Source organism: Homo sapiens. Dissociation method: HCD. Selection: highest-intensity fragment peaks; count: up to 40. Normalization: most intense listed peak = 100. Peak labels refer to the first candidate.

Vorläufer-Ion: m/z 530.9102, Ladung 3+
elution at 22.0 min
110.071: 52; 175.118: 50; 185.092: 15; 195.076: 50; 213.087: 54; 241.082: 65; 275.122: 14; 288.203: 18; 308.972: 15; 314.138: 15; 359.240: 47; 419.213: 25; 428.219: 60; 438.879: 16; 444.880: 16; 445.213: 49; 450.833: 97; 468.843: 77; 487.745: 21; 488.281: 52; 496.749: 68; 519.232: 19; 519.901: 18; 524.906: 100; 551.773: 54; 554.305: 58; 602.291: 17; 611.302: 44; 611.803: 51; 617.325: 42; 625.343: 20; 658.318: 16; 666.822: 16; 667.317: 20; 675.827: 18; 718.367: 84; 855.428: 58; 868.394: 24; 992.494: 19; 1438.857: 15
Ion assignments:
110.07  H immonium
175.12  y1+
213.09  a2+
241.08  b2+
275.12  int. HH
288.20  y2+
359.24  y3+
419.21  y7-H2O++
428.22  y7++
487.75  y8-H2O++
488.28  y4+
496.75  y8++
524.91  precursor-H2O+++
551.77  y9-H2O++
602.29  y10-H2O++
611.30  y10++
611.80  y10++ isotope
617.33  y5+
666.82  y11-H2O++
675.83  y11++
718.37  y6+
855.43  y7+
992.49  y8+
Proposed sequence: [Gln->pyro-Glu]-QEETQHHTEEALR [0.99]
Elemental formula: C65H99N21O26
Calculated monoisotopic mass: 1589.7070 Da
Mass error: +1.1 ppm
Source protein: Rho GTPase-activating protein 19 (ARHGAP19, Q14CB8)
Residues: 362-374
Protein's organism: Homo sapiens
Observed mass: 1589.709 Da
Residues whose order the peaks leave open: Q1-E2, T4-Q5